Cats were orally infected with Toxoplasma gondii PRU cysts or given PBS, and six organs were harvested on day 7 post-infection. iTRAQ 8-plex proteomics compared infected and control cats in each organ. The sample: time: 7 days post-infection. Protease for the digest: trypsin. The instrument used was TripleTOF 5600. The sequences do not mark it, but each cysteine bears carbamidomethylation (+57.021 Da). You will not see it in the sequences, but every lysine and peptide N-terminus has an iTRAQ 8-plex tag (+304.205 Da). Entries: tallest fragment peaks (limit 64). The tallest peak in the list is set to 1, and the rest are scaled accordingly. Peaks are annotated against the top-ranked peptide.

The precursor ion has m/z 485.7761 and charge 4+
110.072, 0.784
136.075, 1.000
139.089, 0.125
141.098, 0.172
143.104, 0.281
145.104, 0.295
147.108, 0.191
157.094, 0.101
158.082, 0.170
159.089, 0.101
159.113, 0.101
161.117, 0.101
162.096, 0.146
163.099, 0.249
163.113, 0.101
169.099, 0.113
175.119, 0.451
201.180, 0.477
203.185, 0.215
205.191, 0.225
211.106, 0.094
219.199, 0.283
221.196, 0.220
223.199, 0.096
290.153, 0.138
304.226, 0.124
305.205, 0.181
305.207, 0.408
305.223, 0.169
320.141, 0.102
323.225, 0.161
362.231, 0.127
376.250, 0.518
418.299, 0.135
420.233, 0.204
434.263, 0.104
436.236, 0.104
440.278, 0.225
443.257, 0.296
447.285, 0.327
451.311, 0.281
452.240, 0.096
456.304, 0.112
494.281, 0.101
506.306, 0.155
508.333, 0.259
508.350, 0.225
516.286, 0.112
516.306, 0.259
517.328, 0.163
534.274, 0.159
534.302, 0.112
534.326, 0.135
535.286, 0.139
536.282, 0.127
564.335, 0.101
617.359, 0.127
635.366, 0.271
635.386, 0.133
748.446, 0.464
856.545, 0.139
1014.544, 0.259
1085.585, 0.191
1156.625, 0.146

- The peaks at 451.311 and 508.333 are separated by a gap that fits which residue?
  They sit 57.022 apart, and that matches glycine (G) (residue mass 57.021).

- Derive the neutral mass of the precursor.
  Take the m/z, subtract 1.00728, multiply what remains by 4, and you get 1939.075 Da.

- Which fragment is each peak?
  - 451.31: y1
- 508.33: y2
- 564.34: b3
- 635.37: b4
- 748.45: b5
- 443.26: b6++
- 1014.54: b7
- 1085.59: b8
- 1156.63: b9
- 617.36: b4-H2O
- 110.07: immonium H
- 136.08: immonium Y

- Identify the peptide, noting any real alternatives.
  TGTALHEAALYGK
Posterior probability: 0.90
Next best: none

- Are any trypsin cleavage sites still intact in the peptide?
  None were missed.

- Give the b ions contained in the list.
  b3, b4, b5, b6, b7, b8 and b9.

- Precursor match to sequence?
  Against the calculated m/z of 485.7820, the error is -12.1 ppm.